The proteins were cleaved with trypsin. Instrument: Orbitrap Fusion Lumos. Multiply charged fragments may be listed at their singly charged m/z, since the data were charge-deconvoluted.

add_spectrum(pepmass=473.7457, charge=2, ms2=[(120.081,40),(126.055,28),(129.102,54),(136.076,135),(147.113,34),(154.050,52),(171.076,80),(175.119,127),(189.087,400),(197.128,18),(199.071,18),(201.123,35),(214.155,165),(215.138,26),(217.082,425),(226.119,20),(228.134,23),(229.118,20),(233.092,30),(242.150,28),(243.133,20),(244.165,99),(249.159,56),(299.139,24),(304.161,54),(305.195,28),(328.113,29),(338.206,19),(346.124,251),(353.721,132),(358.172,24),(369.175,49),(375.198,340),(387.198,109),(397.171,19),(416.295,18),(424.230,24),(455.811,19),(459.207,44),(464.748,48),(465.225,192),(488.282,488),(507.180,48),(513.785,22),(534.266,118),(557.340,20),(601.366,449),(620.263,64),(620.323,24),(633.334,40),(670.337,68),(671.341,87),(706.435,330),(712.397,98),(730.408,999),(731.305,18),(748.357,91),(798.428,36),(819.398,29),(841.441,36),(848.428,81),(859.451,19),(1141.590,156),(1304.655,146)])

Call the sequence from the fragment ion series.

The precursor's neutral mass is 945.477 Da, given m/z 473.7457 and charge 2+.

We read the y series from the C-terminus, starting from water plus a proton (19.018):
y1 175.119: +156.101 = R
y2 304.161: +129.042 = E
y3 375.198: +71.037 = A
y4 488.282: +113.084 = L/I
y5 601.366: +113.084 = L/I
y6 730.408: +129.042 = E
y7 859.451: +129.043 = E
From the final y ion to the full peptide (MH+): 87.03 = S

b ladder, read from the N-terminal end, beginning with a proton (1.007):
b2 217.082: +216.075 = tentatively D + T, or E + S, order unknown
b3 346.124: +129.042 = E
b4 459.207: +113.083 = L/I

Assigned peptide SEELLAER, theoretical mass 945.477 Da. Caveat: nothing in these steps tells L from I.

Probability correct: 95%
Identified fragments:
- y6, 730.408
- y4, 488.282
- y5, 601.366
- b2, 217.082
- a2, 189.087
- y3, 375.198
- b3, 346.124
- y1, 175.119
- y6-H2O, 712.397
- y2, 304.161
- b4, 459.207
- y7-H2O, 841.441
- b3-H2O, 328.113
- internal-EL-CO, 215.138
- y3-NH3, 358.172
- internal-EL, 243.133
- y7, 859.451
- b2-H2O, 199.071